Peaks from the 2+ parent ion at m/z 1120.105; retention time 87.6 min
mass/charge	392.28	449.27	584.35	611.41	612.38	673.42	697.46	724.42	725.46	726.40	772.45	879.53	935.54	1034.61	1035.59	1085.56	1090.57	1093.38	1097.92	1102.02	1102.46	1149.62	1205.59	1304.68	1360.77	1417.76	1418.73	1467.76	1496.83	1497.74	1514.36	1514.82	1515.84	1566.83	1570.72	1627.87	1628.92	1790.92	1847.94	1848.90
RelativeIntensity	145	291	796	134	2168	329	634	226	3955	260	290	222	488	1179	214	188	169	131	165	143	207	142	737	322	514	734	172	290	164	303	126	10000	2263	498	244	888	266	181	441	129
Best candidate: [TMTpro]-SGYLPGPNDVYVSLAQVR
Conf.: 99%
Theoretical neutral mass: 2238.1969 Da
Backbone bonds with an ion: 11 of 17
Species: Streptomyces formicae
Measured neutral mass: 2238.195 Da
Peptide ends: one end was not made by the enzyme
Order not shown by the fragments: P7-N8, S13-R18
Fragment assignments: 1514.82: y14 | 725.46: b4 | 1515.84: y14 iso1 | 612.38: b3 | 1034.61: y9 | 1627.87: y15 | 584.35: a3 | 1205.59: b9 | 1417.76: y13 | 697.46: a4 | 1360.77: y12 | 1566.83: b12 | 935.54: y8 | 1847.94: y17 | 673.42: y6 | 1304.68: b10 | 1497.74: y14-NH3 | 449.27: b2 | 772.45: y7 | 1467.76: b11 | 1628.92: y15 iso1 | 726.40: b4 iso1 | 879.53: b6 | 1035.59: y9 iso1 | 1790.92: y16 | 1418.73: y13 iso1 | 1090.57: b8 | 1496.83: y14-H2O | 392.28: b1 | 1149.62: y10 | 1848.90: y17 iso1

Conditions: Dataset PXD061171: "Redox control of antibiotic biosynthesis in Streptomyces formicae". Sample species: Streptomyces formicae. The proteins were cleaved with trypsin. The instrument was Orbitrap Eclipse, and the fragmentation method was CID. Fragments were measured at unit resolution, so match them within 0.5 m/z.